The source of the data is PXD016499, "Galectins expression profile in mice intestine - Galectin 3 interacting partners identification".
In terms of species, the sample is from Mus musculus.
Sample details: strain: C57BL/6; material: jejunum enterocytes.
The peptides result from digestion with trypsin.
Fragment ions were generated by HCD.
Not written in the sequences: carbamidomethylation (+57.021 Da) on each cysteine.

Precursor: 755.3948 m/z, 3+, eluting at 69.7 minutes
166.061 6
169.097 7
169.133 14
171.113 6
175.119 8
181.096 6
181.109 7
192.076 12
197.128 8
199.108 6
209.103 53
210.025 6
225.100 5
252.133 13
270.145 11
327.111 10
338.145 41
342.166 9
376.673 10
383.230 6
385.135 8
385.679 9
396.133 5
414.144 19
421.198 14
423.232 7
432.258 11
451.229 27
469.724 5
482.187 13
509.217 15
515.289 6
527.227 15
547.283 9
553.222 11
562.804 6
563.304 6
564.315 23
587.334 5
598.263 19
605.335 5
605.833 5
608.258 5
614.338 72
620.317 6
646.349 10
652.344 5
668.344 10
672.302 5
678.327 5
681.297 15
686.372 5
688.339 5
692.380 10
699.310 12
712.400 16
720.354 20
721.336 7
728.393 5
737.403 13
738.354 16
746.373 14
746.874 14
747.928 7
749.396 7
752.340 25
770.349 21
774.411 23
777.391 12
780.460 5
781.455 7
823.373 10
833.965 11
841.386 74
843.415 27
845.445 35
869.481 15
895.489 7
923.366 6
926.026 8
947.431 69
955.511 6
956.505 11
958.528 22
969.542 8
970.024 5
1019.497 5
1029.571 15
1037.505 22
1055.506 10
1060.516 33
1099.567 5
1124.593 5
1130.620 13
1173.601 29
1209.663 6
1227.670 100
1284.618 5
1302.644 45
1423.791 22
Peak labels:
  432.26 y3
  547.28 y4
  646.35 y5
  774.41 y6
  845.45 y7
  423.23 y7++
  958.53 y8
  1029.57 y9
  515.29 y9++
  1130.62 y10
  1227.67 y11
  614.34 y11++
  1423.79 y13
  712.40 y13++
  747.93 y14++
  833.97 y16++
  869.48 y17++
  926.03 y18++
  969.54 y19++
  692.38 y20+++
  327.11 b2
  414.14 b3
  527.23 b4
  598.26 b5
  699.31 b6
  770.35 b7
  385.68 b7++
  841.39 b8
  421.20 b8++
  469.72 b9++
  1037.51 b10
  1209.66 y11-H2O
  605.34 y11-H2O++
  605.83 y11-NH3++
  396.13 b3-H2O
  509.22 b4-H2O
  681.30 b6-H2O
  752.34 b7-H2O
  376.67 b7-H2O++
  777.39 b8-CH4SO
  823.37 b8-H2O
  1019.50 b10-H2O
  749.40 p-H2O+++
  169.10 int. AP
  169.13 int. PV-CO
  171.11 int. PT-CO
  181.10 int. PT-H2O
  197.13 int. PV
  199.11 int. PT
  225.10 int. HS
  252.13 int. PTA-H2O
  270.15 int. PTA
  383.23 int. PTAL
Assignment: [+42.0106]-M[+15.9949]HSLATAAPVPTALAQVDREK (near certain)
Mods: acetylation on the N-terminus and oxidation on M1
Formula: C97H162N28O32S
Matched intensity: 57%
Bonds covered: 18 of 20
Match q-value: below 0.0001
From protein: CCR4-NOT transcription complex subunit 9 (Cnot9, Q9JKY0)
Residues: 1-21
Protein's organism: Mus musculus
Order not fixed by the main ion series: R19-K21